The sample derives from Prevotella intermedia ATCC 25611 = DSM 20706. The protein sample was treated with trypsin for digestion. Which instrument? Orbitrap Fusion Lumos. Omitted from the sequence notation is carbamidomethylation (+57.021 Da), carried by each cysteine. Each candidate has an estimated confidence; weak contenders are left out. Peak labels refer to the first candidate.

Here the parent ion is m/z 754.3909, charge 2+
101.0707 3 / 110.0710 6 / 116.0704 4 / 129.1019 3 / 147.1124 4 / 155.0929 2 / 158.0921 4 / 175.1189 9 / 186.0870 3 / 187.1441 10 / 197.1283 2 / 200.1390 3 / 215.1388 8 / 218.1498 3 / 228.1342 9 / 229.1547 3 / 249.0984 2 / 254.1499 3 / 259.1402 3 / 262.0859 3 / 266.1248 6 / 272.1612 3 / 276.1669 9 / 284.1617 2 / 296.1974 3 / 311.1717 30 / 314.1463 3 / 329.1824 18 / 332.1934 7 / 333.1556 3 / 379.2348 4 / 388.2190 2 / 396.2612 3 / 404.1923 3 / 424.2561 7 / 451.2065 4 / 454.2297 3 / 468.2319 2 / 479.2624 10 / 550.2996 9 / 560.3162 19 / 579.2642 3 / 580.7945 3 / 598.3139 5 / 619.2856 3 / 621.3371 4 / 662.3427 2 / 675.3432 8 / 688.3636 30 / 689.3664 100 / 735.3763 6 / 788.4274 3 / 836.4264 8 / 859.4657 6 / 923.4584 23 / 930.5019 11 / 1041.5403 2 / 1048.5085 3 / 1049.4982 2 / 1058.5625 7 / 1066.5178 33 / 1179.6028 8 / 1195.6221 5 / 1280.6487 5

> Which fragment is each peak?
y1+ 147.1124, y2+ 218.1498, y3+ 332.1934, y4+ 479.2624, y5+ 550.2996, y6+ 621.3371, y7+ 735.3763, y8+ 836.4264, y9+ 923.4584, y10+ 1066.5178, y11+ 1179.6028, y12+ 1280.6487, b3+ 228.1342, b4+ 329.1824, y1-H2O+ 129.1019, y10-H2O+ 1048.5085, y10-NH3+ 1049.4982, y13-H2O++ 688.3636, b4-H2O+ 311.1717, b5-H2O+ 424.2561, a3+ 200.1390, internal-NA-CO 158.0921, internal-NA 186.0870, internal-IT-CO 187.1441, internal-IT-H2O 197.1283, internal-IT 215.1388, internal-GIT-H2O 254.1499, internal-GIT 272.1612, internal-AFN 333.1556, internal-NAAF 404.1923

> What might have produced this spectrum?
GGITIE(me)STNAAFNAK
Confidence in the match: very likely

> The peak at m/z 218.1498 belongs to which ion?
Peak m/z 218.1498 -> y2+: the last 2 residues (AK), charge 1+.

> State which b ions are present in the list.
b3 and b4.

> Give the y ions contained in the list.
y1, y2, y3, y4, y5, y6, y7, y8, y9, y10, y11 and y12.

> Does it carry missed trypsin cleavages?
No missed cleavages.